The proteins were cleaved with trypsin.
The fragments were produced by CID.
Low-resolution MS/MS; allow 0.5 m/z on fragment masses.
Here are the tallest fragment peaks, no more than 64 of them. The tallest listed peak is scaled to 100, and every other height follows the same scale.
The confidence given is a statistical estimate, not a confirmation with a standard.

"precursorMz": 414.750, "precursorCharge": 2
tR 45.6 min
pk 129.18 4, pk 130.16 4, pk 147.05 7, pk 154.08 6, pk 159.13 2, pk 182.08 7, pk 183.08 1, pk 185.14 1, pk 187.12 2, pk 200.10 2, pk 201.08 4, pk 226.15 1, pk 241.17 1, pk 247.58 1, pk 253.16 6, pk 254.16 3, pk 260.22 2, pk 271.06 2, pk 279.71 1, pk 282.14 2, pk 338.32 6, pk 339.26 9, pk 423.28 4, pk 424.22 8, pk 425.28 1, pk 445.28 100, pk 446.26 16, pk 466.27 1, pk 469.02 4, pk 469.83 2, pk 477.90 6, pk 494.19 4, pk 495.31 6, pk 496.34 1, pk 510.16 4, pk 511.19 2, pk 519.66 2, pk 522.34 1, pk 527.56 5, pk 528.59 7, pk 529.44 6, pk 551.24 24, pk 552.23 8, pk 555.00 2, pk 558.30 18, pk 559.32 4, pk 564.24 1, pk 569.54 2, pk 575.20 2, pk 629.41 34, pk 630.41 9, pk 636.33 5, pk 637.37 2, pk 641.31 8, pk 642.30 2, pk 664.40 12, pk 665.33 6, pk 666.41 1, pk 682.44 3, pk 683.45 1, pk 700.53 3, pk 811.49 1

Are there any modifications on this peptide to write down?
No, none to report.

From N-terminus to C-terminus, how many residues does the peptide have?
9 residues.

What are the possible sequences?
QAALGAGLK
Confidence: very high

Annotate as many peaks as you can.
129.18 -> y1-18 | 130.16 -> y1-17 | 147.05 -> y1 | 182.08 -> b2-18 | 253.16 -> b3-18 | 260.22 -> y2 | 271.06 -> b3 | 423.28 -> b5-18 | 424.22 -> b5-17 | 425.28 -> b5-17 isotope | 445.28 -> y5 | 446.26 -> y5 isotope | 494.19 -> b6-18 | 495.31 -> b6-17 | 496.34 -> b6-17 isotope | 551.24 -> b7-18 | 558.30 -> y6 | 559.32 -> y6 isotope | 629.41 -> y7 | 630.41 -> y7 isotope | 664.40 -> b8-18 | 700.53 -> y8

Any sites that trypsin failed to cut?
Missed cleavages: none.

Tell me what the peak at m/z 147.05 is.
m/z 147.05 = y1; the last residue (K), charge 1+.

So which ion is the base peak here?
Ion y5 is the peak at m/z 445.28: the last 5 residues (GAGLK), charge 1+.

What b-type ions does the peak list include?
b3.